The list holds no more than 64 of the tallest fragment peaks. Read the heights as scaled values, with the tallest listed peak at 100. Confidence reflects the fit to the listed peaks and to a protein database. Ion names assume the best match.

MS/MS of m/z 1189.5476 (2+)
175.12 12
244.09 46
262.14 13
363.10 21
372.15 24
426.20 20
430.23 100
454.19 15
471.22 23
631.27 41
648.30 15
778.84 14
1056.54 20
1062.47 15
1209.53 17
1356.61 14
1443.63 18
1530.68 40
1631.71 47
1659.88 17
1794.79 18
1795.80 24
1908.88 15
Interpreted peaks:
mz,ion
262.14,y2
430.23,y4
648.30,y5
1062.47,y9
1209.53,y10
1356.61,y11
1443.63,y12
1530.68,y13
1631.71,y14
1794.79,y15
244.09,b3
372.15,b4
471.22,b5
631.27,y5-NH3
454.19,b5-NH3
1795.80,y15 isotope
Candidate: AGDQVLYTSSFFGDELW[+31.9898]PADK
Confidence: high, 90%
Molecular formula: C108H152N24O37
Monoisotopic mass: 2377.0750 Da
Precursor mass error: +2.4 ppm
Share of listed intensity explained: 80%
Bond coverage: 13 of 20
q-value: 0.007
From protein: Rubredoxin-like domain-containing protein (KK1_025421, A0A151SD52)
Residues: 128-148
Precursor neutral mass: 2377.081 Da

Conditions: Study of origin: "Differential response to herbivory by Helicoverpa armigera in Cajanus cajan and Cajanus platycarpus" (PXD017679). The origin of the sample is Cajanus cajan. Experimental condition: material: leaf. The digestion used trypsin. Instrument: Q Exactive HF.